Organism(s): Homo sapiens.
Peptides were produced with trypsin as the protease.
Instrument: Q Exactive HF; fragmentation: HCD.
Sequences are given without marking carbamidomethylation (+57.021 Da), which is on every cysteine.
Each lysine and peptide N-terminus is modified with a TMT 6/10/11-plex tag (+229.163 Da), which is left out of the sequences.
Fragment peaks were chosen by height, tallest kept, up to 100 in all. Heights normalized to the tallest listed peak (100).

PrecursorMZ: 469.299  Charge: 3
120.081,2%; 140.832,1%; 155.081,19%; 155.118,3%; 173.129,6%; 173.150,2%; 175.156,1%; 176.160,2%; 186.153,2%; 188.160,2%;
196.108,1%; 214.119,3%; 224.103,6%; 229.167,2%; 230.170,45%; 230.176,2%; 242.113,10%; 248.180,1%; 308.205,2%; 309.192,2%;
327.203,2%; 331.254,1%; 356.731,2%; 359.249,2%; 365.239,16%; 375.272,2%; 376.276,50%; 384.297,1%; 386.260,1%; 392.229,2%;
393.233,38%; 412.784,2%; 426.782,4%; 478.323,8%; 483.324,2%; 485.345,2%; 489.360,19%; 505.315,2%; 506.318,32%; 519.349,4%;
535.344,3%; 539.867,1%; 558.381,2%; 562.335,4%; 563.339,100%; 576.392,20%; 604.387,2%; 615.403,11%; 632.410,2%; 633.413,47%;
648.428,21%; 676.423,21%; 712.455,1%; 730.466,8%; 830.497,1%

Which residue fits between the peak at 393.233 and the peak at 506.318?
Between the peaks lies a gap of 113.085, matching leucine or isoleucine (L/I), for which the residue mass is 113.084.

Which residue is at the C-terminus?
Lysine [K].

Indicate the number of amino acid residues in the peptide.
The peptide is 9 residues long.

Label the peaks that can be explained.
376.276 = y1, 489.360 = y2, 576.392 = y3, 633.413 = y4, 730.466 = y5, 393.233 = b1, 506.318 = b2, 563.339 = b3, 676.423 = b4, 830.497 = b6, 359.249 = y1-NH3, 558.381 = y3-H2O, 615.403 = y4-H2O, 308.205 = y4-H2O^2+, 712.455 = y5-H2O, 356.731 = y5-H2O^2+, 365.239 = a1, 478.323 = a2, 535.344 = a3, 648.428 = a4, 155.081 = int(PG), 224.103 = int(PGS-H2O), 242.113 = int(PGS), 230.170 = tag ion

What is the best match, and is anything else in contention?
YLGLPGSLK [0.99]

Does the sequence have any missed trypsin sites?
There are none.

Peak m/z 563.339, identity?
You are looking at b3 at m/z 563.339, which corresponds to the first 3 residues (YLG), charge 1+.

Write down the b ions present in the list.
b1, b2, b3, b4 and b6.

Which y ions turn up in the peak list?
y1, y2, y3, y4 and y5.